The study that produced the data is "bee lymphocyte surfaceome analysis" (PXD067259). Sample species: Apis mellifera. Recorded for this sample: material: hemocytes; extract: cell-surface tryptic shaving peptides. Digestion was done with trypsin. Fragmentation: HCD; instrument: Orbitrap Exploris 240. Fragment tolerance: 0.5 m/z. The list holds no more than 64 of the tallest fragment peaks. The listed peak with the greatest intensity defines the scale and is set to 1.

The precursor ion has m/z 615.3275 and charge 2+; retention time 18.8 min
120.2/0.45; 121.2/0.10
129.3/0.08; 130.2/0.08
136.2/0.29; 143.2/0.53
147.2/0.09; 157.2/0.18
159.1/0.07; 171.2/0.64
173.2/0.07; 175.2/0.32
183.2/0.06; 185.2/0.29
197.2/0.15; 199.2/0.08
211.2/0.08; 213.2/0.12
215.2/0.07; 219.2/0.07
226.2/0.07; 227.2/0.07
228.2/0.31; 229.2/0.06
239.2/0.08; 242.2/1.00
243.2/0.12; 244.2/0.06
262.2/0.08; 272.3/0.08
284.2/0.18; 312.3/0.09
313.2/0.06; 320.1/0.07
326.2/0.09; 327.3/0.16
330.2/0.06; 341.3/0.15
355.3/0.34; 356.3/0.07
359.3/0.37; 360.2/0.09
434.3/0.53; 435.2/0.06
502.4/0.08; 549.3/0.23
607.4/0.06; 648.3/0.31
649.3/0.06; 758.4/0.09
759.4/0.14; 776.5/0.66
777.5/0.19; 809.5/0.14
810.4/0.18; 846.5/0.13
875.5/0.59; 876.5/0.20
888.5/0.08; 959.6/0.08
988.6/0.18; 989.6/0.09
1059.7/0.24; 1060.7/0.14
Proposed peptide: AVALVQVDSGDR (confidence 0.99)
PTMs: none; Molecular formula: C51H88N16O19; Theoretical neutral mass: 1228.6412 Da; Protein: 60S ribosomal protein L7a (409528, A0A7M7R3Q8); Precursor neutral mass: 1228.640 Da; Specificity: one end was not made by the enzyme; Residues whose order the peaks leave open: A1-V2, S9-D11
Fragment assignments:
120.2/0.45 "unassigned"; 121.2/0.10 "unassigned"
129.3/0.08 "unassigned"; 130.2/0.08 "unassigned"
136.2/0.29 "unassigned"; 143.2/0.53 "a(2)"
147.2/0.09 "unassigned"; 157.2/0.18 "y(1)-H2O"
159.1/0.07 "unassigned"; 171.2/0.64 "b(2)"
173.2/0.07 "unassigned"; 175.2/0.32 "y(1)"
183.2/0.06 "unassigned"; 185.2/0.29 "unassigned"
197.2/0.15 "unassigned"; 199.2/0.08 "unassigned"
211.2/0.08 "unassigned"; 213.2/0.12 "unassigned"
215.2/0.07 "unassigned"; 219.2/0.07 "unassigned"
226.2/0.07 "unassigned"; 227.2/0.07 "unassigned"
228.2/0.31 "unassigned"; 229.2/0.06 "unassigned"
239.2/0.08 "unassigned"; 242.2/1.00 "b(3)"
243.2/0.12 "unassigned"; 244.2/0.06 "unassigned"
262.2/0.08 "unassigned"; 272.3/0.08 "y(2)-H2O"
284.2/0.18 "unassigned"; 312.3/0.09 "unassigned"
313.2/0.06 "unassigned"; 320.1/0.07 "unassigned"
326.2/0.09 "unassigned"; 327.3/0.16 "a(4)"
330.2/0.06 "y(3)-NH3"; 341.3/0.15 "unassigned"
355.3/0.34 "b(4)"; 356.3/0.07 "b(4) isotope"
359.3/0.37 "unassigned"; 360.2/0.09 "unassigned"
434.3/0.53 "y(4)"; 435.2/0.06 "y(4) isotope"
502.4/0.08 "unassigned"; 549.3/0.23 "y(5)"
607.4/0.06 "unassigned"; 648.3/0.31 "y(6)"
649.3/0.06 "y(6) isotope"; 758.4/0.09 "y(7)-H2O"
759.4/0.14 "y(7)-NH3"; 776.5/0.66 "y(7)"
777.5/0.19 "y(7) isotope"; 809.5/0.14 "unassigned"
810.4/0.18 "unassigned"; 846.5/0.13 "unassigned"
875.5/0.59 "y(8)"; 876.5/0.20 "y(8) isotope"
888.5/0.08 "unassigned"; 959.6/0.08 "unassigned"
988.6/0.18 "y(9)"; 989.6/0.09 "y(9) isotope"
1059.7/0.24 "y(10)"; 1060.7/0.14 "y(10) isotope"